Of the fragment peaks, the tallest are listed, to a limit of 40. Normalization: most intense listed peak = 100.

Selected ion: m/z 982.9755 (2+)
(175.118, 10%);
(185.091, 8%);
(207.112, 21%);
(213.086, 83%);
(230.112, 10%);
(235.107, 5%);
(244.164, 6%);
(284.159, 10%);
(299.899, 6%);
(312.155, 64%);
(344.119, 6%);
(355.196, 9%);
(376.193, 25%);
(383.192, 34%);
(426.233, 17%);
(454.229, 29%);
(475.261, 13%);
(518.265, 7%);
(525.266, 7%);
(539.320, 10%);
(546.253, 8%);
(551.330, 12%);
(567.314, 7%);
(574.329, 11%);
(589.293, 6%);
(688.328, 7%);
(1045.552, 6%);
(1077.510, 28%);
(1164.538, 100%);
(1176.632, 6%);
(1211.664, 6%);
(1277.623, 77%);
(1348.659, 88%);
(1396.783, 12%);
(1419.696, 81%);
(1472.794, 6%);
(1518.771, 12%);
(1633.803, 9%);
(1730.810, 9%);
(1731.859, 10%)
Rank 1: AYPDVAALSD[-18.0106]GYWVVSNR (highly likely, 85%)
Cleavages seen: 12 of 17 | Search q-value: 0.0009
Matched peaks: y1 175.118, internal-PD-28 185.091, a2 207.112, internal-PD 213.086, b2 235.107, internal-PDV 312.155, y3 376.193, internal-PDVA 383.192, internal-PDVAA 454.229, y4 475.261, b5 546.253, internal-PDVAAL 567.314, y5 574.329, b7 688.328, y9 1077.510, y10 1164.538, y11 1277.623, y12 1348.659, y13 1419.696, y14 1518.771, y15 1633.803

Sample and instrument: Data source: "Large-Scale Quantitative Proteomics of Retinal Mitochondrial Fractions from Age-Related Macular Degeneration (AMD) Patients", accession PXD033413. The specimen is from Homo sapiens. Conditions of this sample: material: retinal pigment epithelium, organelle-enriched fraction; clinical group: no AMD (Minnesota Grading System stage 1). Digestion: trypsin. Acquired on Orbitrap Fusion Lumos.